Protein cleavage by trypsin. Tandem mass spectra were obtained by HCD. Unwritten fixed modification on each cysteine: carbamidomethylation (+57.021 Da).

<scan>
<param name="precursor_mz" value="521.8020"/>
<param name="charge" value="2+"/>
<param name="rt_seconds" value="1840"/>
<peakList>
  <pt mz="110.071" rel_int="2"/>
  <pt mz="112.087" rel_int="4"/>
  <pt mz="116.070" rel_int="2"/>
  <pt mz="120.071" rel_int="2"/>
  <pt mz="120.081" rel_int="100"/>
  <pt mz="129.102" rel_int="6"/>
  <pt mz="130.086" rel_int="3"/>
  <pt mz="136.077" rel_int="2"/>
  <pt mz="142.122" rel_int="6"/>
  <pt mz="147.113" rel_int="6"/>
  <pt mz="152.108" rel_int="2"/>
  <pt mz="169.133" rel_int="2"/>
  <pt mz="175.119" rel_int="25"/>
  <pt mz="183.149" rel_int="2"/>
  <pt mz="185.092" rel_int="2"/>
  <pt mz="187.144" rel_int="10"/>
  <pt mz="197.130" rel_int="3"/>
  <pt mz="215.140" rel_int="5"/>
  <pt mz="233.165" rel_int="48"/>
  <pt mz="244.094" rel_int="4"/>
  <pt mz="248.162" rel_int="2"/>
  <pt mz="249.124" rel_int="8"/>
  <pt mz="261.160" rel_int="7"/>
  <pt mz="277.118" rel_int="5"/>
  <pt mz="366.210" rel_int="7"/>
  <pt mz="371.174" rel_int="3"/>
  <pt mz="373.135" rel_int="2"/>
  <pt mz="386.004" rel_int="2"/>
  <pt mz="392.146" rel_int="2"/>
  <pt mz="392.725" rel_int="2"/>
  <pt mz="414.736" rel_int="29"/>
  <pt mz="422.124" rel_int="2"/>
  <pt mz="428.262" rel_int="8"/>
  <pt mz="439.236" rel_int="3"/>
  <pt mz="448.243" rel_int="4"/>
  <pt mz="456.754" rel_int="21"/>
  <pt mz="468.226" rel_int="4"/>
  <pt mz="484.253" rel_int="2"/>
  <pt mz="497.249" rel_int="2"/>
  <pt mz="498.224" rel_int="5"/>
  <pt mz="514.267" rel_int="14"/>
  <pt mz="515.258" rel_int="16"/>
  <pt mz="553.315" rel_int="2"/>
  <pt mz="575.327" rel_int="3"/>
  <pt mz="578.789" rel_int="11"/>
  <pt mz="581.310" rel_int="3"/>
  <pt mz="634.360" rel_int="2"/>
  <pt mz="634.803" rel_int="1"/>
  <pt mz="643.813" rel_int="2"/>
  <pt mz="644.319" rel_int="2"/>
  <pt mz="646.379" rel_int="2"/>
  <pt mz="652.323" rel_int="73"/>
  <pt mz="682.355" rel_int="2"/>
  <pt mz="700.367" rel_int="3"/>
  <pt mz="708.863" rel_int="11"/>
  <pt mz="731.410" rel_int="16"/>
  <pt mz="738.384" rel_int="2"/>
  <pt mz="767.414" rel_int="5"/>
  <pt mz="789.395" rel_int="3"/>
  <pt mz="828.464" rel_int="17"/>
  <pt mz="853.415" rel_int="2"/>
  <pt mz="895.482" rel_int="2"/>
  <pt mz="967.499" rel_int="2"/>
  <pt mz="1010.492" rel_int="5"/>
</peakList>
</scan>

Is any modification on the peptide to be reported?
No, nothing to report.

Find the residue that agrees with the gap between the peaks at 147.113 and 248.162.
That is a gap of 101.049, so it matches threonine (T) (residue mass 101.048).

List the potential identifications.
LTPPLCITK
Estimated confidence: 99%

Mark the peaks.
y1 147.11
y2 248.16
y5 634.36
y6 731.41
y6^2 366.21
y7 828.46
y7^2 414.74
b2 215.14
b6 682.36
y1-18 129.10
y1-17 130.09
b2-18 197.13
a2 187.14
PLC internal 371.17
PPLC internal 468.23
PPLCI internal 581.31

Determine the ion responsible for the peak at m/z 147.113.
Assignment for m/z 147.113: y1, i.e. the last residue (K), charge 1+.

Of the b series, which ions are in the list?
b2 and b6.